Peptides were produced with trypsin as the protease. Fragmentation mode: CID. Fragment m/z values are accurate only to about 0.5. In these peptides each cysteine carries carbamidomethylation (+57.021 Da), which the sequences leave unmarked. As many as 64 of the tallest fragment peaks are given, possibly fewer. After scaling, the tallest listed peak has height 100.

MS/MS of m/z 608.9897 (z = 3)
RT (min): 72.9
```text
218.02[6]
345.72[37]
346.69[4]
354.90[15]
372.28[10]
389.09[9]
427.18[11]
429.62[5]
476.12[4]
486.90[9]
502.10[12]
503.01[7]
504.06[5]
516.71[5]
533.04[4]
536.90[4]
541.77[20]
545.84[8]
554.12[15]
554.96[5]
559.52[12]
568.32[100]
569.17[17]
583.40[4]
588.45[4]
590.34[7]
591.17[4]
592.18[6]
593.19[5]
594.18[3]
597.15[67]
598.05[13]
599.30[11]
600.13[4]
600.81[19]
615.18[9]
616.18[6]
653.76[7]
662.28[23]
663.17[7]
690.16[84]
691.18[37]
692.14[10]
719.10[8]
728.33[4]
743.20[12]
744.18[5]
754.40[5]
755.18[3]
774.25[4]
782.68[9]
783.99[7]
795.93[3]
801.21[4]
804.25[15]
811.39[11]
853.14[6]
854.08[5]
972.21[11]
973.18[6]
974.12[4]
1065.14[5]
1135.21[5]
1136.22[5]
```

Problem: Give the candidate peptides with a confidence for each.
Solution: FLQILQDNYPEFVAK
Match confidence: confident

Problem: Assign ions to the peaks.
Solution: b9++ 568.32 | y6 690.16 | b5-H2O 597.15 | y6++ 345.72 | y6 13C 691.18 | y11++ 662.28 | y9++ 541.77 | b13++ 804.25 | b5-H2O 13C 598.05 | b4 502.10 | b6 743.20 | b8 972.21 | y7++ 427.18 | b6++ 372.28 | b5 615.18 | y13++ 782.68 | b3 389.09 | b8++ 486.90 | y2 218.02 | b8 13C 973.18 | b6 13C 744.18 | b7++ 429.62